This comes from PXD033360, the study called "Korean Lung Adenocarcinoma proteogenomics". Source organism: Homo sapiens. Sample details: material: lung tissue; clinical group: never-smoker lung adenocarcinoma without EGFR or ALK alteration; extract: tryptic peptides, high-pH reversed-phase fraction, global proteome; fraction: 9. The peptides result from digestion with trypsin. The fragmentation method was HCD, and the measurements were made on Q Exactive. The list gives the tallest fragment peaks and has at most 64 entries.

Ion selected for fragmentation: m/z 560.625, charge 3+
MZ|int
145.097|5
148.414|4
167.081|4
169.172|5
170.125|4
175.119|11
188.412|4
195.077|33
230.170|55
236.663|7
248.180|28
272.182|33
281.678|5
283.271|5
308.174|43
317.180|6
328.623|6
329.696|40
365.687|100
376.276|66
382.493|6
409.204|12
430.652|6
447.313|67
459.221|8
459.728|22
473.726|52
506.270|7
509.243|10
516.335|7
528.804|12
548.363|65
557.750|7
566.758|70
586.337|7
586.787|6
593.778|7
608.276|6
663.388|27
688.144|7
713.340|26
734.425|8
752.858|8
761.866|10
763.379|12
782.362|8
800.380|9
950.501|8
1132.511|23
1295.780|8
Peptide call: [+229.1629]-RNDDSEADTAK[+229.1629] [very high]
Modifications: a TMT 6/10/11-plex tag on the N-terminus and a TMT 6/10/11-plex tag on K11 | Bonds covered: 8 of 10 | From protein: Telomere-associated protein RIF1 (RIF1, Q5UIP0) | Protein positions: 1948-1958 | Species: Homo sapiens
Peak annotations: 230.170 = intact tag; 308.174 = b3²⁺; 365.687 = b4²⁺; 376.276 = y1; 409.204 = b5²⁺; 447.313 = y2; 473.726 = b6²⁺; 509.243 = b7²⁺; 548.363 = y3; 557.750 = b8-H2O²⁺; 566.758 = b8²⁺; 608.276 = b9-H2O²⁺; 663.388 = y4; 713.340 = b4-NH3; 734.425 = y5; 800.380 = b5-NH3; 950.501 = y7; 1132.511 = b8